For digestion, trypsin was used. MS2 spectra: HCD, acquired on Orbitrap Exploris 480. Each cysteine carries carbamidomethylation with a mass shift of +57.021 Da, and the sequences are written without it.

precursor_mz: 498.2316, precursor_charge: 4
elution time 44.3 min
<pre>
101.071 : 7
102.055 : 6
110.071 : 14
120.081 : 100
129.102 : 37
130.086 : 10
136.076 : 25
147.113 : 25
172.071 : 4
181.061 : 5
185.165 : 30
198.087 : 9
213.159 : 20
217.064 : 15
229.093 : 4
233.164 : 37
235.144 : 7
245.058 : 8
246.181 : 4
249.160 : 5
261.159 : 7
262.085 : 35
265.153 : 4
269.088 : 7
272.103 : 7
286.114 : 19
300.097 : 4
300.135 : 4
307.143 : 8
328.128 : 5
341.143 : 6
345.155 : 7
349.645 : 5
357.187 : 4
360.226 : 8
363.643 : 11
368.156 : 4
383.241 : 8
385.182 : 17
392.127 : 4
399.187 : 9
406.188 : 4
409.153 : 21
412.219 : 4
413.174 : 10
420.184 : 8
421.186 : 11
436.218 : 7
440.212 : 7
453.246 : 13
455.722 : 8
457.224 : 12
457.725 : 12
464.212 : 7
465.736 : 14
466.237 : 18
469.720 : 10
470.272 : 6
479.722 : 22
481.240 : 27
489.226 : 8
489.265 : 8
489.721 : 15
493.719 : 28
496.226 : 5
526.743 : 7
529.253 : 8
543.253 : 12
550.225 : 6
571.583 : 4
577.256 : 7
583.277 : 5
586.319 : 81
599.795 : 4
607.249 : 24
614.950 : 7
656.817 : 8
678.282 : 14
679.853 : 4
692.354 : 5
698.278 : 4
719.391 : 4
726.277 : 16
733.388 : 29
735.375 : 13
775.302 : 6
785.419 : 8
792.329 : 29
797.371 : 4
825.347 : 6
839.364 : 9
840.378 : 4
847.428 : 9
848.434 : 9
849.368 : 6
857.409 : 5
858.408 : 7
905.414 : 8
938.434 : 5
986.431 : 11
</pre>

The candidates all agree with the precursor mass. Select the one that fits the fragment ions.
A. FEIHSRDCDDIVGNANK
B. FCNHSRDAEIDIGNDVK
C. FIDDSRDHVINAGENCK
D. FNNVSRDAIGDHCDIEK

Choose C, FIDDSRDHVINAGENCK.

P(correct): 0.99
Matched peaks:
* 147.113 = y1+
* 307.143 = y2+
* 421.186 = y3+
* 550.225 = y4+
* 607.249 = y5+
* 678.282 = y6+
* 792.329 = y7+
* 905.414 = y8+
* 577.256 = y15+++
* 614.950 = y16+++
* 261.159 = b2+
* 849.368 = b7+
* 986.431 = b8+
* 493.719 = b8++
* 543.253 = b9++
* 599.795 = b10++
* 656.817 = b11++
* 129.102 = y1-H2O+
* 130.086 = y1-NH3+
* 775.302 = y7-NH3+
* 233.164 = a2+
* 496.226 = internal SRDH
* 102.055 = imm E
* 110.071 = imm H
* 120.081 = imm F
Probable co-eluting peptide: M[Oxidation]NFPENVK, charge 2, m/z 497.74; its peaks: y2+ 246.181, b2+ 262.085, y3+ 360.226, b3+ 409.153, y4+ 489.265, y5+ 586.319, y6+ 733.388, y7+ 847.428